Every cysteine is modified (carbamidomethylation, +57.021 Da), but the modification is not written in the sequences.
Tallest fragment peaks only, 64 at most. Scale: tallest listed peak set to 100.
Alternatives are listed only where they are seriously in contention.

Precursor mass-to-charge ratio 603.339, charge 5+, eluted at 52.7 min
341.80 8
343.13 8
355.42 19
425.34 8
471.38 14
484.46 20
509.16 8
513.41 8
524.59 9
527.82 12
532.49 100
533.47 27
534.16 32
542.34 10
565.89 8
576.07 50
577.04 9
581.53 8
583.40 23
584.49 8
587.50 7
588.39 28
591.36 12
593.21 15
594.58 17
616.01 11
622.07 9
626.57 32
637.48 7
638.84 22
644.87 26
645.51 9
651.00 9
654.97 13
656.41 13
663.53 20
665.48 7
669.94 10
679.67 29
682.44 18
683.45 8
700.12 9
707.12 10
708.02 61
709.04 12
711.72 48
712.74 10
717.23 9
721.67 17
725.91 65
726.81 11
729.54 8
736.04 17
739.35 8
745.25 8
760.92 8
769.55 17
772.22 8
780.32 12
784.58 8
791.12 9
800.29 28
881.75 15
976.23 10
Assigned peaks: {"425.34": "y3+", "532.49": "y11++", "576.07": "y12++", "583.40": "y5+", "584.49": "y5+ M+1", "626.57": "y13++", "665.48": "y6-NH3+", "682.44": "y6+", "683.45": "y6+ M+1", "708.02": "y14++", "725.91": "b21+++", "736.04": "b14++", "745.25": "b7+", "800.29": "b15++", "881.75": "b16++"}
Best hit: LGQVLFSDKKTPGVQYTSPGAGVVSAIHR, 0.90
Share of listed intensity explained: 40%
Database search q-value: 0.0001

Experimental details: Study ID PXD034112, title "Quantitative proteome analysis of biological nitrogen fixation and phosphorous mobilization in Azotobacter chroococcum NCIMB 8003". Sample details: organism: Azotobacter chroococcum; strain: NCIMB 8003; material: cells. Protein cleavage by trypsin. Acquisition: CID on Orbitrap Fusion. Fragment masses are of low resolution, good to about 0.5 m/z.